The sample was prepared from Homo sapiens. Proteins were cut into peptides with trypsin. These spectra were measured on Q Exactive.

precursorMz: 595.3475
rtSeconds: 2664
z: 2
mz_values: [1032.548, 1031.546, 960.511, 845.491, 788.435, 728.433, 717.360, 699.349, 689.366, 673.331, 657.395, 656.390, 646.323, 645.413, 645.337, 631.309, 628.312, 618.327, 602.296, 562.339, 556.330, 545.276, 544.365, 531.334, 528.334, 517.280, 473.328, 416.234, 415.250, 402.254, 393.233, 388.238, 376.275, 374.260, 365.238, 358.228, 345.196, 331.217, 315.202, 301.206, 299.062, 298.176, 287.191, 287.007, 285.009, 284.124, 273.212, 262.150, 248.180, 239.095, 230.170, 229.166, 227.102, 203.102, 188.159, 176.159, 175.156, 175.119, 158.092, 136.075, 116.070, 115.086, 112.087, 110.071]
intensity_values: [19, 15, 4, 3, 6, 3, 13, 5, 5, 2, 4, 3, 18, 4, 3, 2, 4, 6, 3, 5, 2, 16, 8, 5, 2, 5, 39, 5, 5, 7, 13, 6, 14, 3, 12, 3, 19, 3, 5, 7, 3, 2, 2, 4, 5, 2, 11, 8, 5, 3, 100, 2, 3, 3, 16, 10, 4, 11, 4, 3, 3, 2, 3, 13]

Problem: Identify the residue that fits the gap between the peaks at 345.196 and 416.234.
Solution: Difference 71.038, in line with alanine (A) (residue mass 71.037).

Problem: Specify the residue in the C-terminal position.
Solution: Lysine, i.e. K.

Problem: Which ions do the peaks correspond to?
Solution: 376.275 [y1 +K(+229.16)], 473.328 [y2 +P], 544.365 [y3 +A], 645.413 [y4 +T], 845.491 [y6 +AE], 345.196 [b1 +(+229.16)-D], 416.234 [b2 +A], 545.276 [b3 +E], 646.323 [b4 +T], 717.360 [b5 +A], 628.312 [b4-H2O], 699.349 [b5-H2O], 388.238 [a2], 517.280 [a3], 618.327 [a4], 689.366 [a5], 230.170 [cleaved tag]

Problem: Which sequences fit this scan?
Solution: (+229.16)-DAETAPK(+229.16) (firm)